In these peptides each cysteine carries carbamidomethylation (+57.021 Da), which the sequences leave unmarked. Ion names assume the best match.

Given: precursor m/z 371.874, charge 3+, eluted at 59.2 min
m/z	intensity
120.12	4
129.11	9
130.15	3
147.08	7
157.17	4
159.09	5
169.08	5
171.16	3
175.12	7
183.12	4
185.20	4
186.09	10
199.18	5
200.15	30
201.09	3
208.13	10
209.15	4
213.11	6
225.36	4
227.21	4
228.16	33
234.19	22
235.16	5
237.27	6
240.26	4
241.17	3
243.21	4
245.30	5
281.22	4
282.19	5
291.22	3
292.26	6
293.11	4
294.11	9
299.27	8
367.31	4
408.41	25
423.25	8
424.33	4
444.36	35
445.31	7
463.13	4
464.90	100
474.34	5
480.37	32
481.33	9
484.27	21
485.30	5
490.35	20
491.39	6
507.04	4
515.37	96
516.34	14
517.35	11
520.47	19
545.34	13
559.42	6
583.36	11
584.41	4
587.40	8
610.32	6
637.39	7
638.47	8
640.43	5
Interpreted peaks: y1 +K (147.08), y3 +FE (423.25), y7(2+) (408.41), y8(2+) +L (464.90), b2 +GQ (186.09), b3 +L (299.27), b9(2+) (484.27), y1-H2O (129.11), imm F (120.12)
ID: GQLAHAIFEK [0.65] or GQLAHALFEK [0.25]
Mass alone cannot separate the I and L versions.

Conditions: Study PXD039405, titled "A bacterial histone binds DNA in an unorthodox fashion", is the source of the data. Conditions of this sample: organism: Bdellovibrio bacteriovorus; material: cells; extract: sucrose gradient top fraction (soluble cytosolic proteins); method: LTQ Orbitrap Velos, CID, 120 min stepped gradient. Proteolysis was carried out with trypsin. Fragmentation method: CID. Fragments were measured at unit resolution, so match them within 0.5 m/z.